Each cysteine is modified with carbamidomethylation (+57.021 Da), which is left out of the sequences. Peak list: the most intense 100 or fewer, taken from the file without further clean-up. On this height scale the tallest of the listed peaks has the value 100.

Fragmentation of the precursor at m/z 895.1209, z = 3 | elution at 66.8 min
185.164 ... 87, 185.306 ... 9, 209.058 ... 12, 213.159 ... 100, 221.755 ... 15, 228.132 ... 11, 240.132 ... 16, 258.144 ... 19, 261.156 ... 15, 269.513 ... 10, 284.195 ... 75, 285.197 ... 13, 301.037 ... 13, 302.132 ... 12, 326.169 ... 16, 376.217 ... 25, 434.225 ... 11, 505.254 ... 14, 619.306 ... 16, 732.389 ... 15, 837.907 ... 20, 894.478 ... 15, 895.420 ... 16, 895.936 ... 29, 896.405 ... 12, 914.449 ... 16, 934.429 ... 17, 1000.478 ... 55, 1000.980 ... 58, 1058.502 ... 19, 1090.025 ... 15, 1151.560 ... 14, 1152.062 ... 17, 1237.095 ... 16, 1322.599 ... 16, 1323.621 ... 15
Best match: VIAVSVDPLDSHKGW(diox)ISDINETQK
Posterior probability: 35%
Measured neutral mass: 2682.341 Da
Peaks accounted for:
| m/z | ion |
|---|---|
| 185.16 | a2 |
| 213.16 | b2 |
| 228.13 | internal IN |
| 258.14 | y2-17 |
| 284.20 | b3 |
| 285.20 | b3 isotope |
| 302.13 | internal SVD |
| 326.17 | internal DPL |
| 376.22 | y3 |
| 505.25 | y4 |
| 619.31 | y5 |
| 732.39 | y6 |
| 837.91 | y14^2+ |
| 934.43 | y8 |
| 1000.48 | y17^2+ |
| 1000.98 | y17^2+ isotope |
| 1322.60 | y11 |

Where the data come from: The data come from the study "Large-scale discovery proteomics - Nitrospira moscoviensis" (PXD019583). Sample source (organism): Nitrospira moscoviensis. Recorded for this sample: run type: fraction series; strain: M-1; genome: NZ_CP011801.1; material: cells; medium: NOB mineral salts medium with nitrite; setting: membrane bioreactor, steady state; extract: soluble protein fraction, high pH reversed-phase fractionated; fraction: high pH fraction 6. Peptides were produced with trypsin as the protease. Which instrument? Q Exactive.